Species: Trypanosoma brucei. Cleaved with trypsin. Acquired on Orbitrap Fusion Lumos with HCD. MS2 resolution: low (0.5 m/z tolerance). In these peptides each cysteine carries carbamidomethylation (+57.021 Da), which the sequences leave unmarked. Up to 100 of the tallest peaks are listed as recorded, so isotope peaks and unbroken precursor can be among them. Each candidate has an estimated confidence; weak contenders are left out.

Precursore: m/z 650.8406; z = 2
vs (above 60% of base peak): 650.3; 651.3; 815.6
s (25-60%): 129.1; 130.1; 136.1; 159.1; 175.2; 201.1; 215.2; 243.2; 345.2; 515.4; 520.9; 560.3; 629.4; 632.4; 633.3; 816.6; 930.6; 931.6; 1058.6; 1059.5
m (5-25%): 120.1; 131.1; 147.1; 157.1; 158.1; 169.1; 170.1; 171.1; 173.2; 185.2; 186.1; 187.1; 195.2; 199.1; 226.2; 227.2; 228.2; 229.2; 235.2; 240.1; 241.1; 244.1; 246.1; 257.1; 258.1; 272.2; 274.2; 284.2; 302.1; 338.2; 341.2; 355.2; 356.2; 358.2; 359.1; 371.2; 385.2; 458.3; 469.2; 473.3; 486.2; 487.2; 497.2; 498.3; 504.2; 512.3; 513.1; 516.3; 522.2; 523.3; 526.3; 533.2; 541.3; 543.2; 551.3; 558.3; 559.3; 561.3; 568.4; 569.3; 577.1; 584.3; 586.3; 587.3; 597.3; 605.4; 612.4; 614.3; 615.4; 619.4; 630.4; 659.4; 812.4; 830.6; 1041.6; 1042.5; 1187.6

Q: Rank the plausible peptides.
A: LEQDWNGLAVR
Confidence: 99%
Runners-up: -

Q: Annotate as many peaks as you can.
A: y1-H2O at 157.1, y1-NH3 at 158.1, imm W at 159.1, y1 at 175.2, a2 at 215.2, b2 at 243.2, y2 at 274.2, y3 at 345.2, b3 at 371.2, y4 or a4 at 458.3, b4-NH3 at 469.2, b4 at 486.2, y5 at 515.4, y5 isotope at 516.3, y6-NH3 at 612.4, y6 at 629.4, y6 isotope at 630.4, y7 at 815.6, y7 isotope at 816.6, y8 at 930.6, y8 isotope at 931.6, y9 at 1058.6, y9 isotope at 1059.5, y10 at 1187.6

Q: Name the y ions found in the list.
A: y1, y2, y3, y5, y6, y7, y8, y9 and y10.